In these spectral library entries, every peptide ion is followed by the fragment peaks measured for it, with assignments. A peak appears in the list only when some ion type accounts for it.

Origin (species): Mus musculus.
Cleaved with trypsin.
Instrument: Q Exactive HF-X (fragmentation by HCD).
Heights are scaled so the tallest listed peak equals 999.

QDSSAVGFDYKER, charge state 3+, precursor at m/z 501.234
120.081 : 999 = immonium F,
136.076 : 682 = immonium Y,
175.119 : 282 = y1,
304.162 : 62 = y2,
457.721 : 339 = y7 2+,
471.184 : 158 = b5-H2O,
507.254 : 166 = y8 2+,
595.320 : 195 = y4,
710.345 : 274 = y5,
857.417 : 80 = y6,
889.366 : 28 = b9-H2O,
914.435 : 344 = y7,
1013.500 : 43 = y8
Reliability: very high

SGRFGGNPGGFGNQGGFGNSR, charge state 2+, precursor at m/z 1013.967
155.081 : 33 = internal-PG,
157.108 : 49 = y1-H2O,
158.092 : 36 = y1-NH3,
175.119 : 363 = y1,
245.124 : 44 = y2-NH3,
262.150 : 65 = y2,
284.135 : 77 = b3-NH3,
301.160 : 138 = b3,
359.167 : 61 = y3-NH3,
416.188 : 55 = y4-NH3,
433.216 : 81 = y4,
448.232 : 59 = b4,
545.245 : 56 = b6-NH3,
562.272 : 55 = b6,
580.287 : 44 = y5,
659.290 : 109 = b7-NH3,
676.314 : 442 = b7,
694.322 : 112 = y7,
822.377 : 59 = y8,
830.385 : 59 = b9,
887.399 : 46 = b10,
993.449 : 214 = y10,
1005.459 : 999 = p-NH3 2+,
1140.507 : 76 = y11,
1197.525 : 66 = y12,
1205.545 : 66 = b13,
1254.574 : 57 = y13,
1333.604 : 95 = b14,
1334.602 : 129 = y14-NH3,
1351.615 : 419 = y14,
1447.627 : 37 = b16,
1448.632 : 50 = y15-NH3,
1579.698 : 62 = y17,
1594.693 : 35 = b17,
1726.774 : 70 = y18,
1852.814 : 46 = b20
Reliability: very high